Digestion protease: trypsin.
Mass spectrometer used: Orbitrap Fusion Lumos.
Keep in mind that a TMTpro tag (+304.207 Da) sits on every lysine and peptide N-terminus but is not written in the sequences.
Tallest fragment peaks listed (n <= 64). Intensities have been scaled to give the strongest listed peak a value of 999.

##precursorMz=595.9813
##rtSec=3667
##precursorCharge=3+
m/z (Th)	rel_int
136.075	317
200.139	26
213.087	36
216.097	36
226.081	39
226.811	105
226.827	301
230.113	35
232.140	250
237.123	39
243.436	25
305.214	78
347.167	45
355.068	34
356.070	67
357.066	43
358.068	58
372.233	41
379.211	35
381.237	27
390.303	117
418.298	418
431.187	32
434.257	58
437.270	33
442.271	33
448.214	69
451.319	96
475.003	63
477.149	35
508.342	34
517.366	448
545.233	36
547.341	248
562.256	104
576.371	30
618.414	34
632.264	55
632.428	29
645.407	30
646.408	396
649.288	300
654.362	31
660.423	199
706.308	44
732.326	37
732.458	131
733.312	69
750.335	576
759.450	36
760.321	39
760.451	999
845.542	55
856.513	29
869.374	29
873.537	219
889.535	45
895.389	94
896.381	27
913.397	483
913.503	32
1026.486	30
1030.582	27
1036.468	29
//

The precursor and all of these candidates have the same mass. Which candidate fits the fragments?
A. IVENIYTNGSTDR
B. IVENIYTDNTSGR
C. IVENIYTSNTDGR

C. Number of matched b and y ions: 9 for A, 10 for B and 13 for C.

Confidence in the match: 0.99
Fragment ions:
b4	760.451
y7	750.335
y8	913.397
b2	517.366
b1	418.298
b3	646.408
immonium Y	136.075
y6	649.288
y2	232.140
b5	873.537
a4	732.458
a1	390.303
y5	562.256
y8-H2O	895.389
cleaved tag	305.214
y7-NH3	733.312
y4	448.214
y6-NH3	632.264
a5	845.542
y3	347.167
y7-H2O	732.326
y5-NH3	545.233
y4-NH3²⁺	216.097
a3	618.414
y4-NH3	431.187
y9	1026.486
b5-NH3	856.513
y8-NH3	896.381